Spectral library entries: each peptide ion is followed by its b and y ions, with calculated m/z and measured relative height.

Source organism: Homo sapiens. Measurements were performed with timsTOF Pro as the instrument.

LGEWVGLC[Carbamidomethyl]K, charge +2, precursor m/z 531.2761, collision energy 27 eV
307.143 : 69 [y2]
420.228 : 21 [y3]
477.249 : 32 [y4]
576.317 : 67 [y5]
762.397 : 100 [y6]
891.439 : 4 [y7]
948.461 : 14 [y8]

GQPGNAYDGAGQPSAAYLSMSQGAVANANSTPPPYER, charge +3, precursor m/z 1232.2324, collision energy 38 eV
454.204 : 100 [b5]
758.383 : 29 [y6]
859.431 : 77 [y7]

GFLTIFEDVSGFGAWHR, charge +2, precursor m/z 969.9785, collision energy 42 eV
312.178 : 63 [y2]
318.181 : 46 [b3]
419.229 : 55 [b4]
532.313 : 96 [b5]
569.294 : 61 [y4]
626.316 : 80 [y5]
679.381 : 75 [b6]
773.384 : 62 [y6]
808.424 : 39 [b7]
830.406 : 35 [y7]
917.438 : 69 [y8]
923.451 : 52 [b8]
1016.506 : 52 [y9]
1022.519 : 31 [b9]
1109.551 : 100 [b10]
1131.533 : 8 [y10]
1260.576 : 25 [y11]
1313.641 : 25 [b12]
1407.644 : 89 [y12]

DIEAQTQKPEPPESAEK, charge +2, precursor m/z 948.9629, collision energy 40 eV
276.155 : 38 [y2]
347.193 : 36 [y3]
429.198 : 44 [b4]
434.225 : 100 [y4]
557.257 : 34 [b5]
658.304 : 34 [b6]
757.373 : 28 [y7]
786.363 : 26 [b7]
983.468 : 40 [y9]
1111.563 : 37 [y10]
1140.553 : 44 [b10]

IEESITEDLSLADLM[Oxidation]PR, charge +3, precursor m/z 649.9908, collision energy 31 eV
272.172 : 69 [y2]
419.207 : 72 [y3]
459.739 : 17 [y8²⁺]
516.281 : 100 [y9²⁺]
532.291 : 18 [y4]
647.318 : 49 [y5]
718.355 : 69 [y6]
831.439 : 9 [y7]
917.410 : 33 [b8]
918.471 : 55 [y8]
1030.494 : 41 [b9]
1031.555 : 40 [y9]
1117.526 : 38 [b10]

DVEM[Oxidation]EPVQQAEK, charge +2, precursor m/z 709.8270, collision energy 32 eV
347.193 : 88 [y3]
491.181 : 98 [b4]
603.310 : 100 [y5]
620.223 : 8 [b5]
799.431 : 47 [y7]
928.473 : 71 [y8]
1075.509 : 48 [y9]

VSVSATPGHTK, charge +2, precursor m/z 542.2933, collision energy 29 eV
248.160 : 49 [y2]
373.208 : 61 [b4]
442.241 : 56 [y4]
539.294 : 46 [y5]
640.341 : 72 [y6]
699.367 : 100 [b8]
711.378 : 61 [y7]
798.410 : 41 [y8]
897.479 : 46 [y9]
937.474 : 62 [b10]
984.511 : 33 [y10]

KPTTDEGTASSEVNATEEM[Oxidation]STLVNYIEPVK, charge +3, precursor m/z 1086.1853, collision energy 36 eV
428.250 : 53 [b4]
472.277 : 100 [y4]
834.413 : 69 [y14²⁺]
1041.444 : 60 [b20²⁺]
1074.619 : 57 [y9]
1175.667 : 44 [y10]

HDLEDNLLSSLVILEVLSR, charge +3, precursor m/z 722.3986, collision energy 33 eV
253.093 : 62 [b2]
362.648 : 54 [b6²⁺]
375.235 : 38 [y3]
415.261 : 76 [y7²⁺]
419.190 : 52 [b7²⁺]
464.795 : 23 [y8²⁺]
474.303 : 58 [y4]
475.733 : 16 [b8²⁺]
495.220 : 32 [b4]
519.249 : 50 [b9²⁺]
603.346 : 48 [y5]
610.247 : 44 [b5]
619.307 : 100 [b11²⁺]
668.841 : 62 [b12²⁺]
716.430 : 28 [y6]
724.290 : 49 [b6]
829.514 : 44 [y7]
837.374 : 67 [b7]
928.583 : 19 [y8]
950.458 : 47 [b8]
1037.490 : 48 [b9]
1124.522 : 48 [b10]
1128.699 : 25 [y10]
1215.731 : 12 [y11]
1237.606 : 12 [b11]
1336.674 : 31 [b12]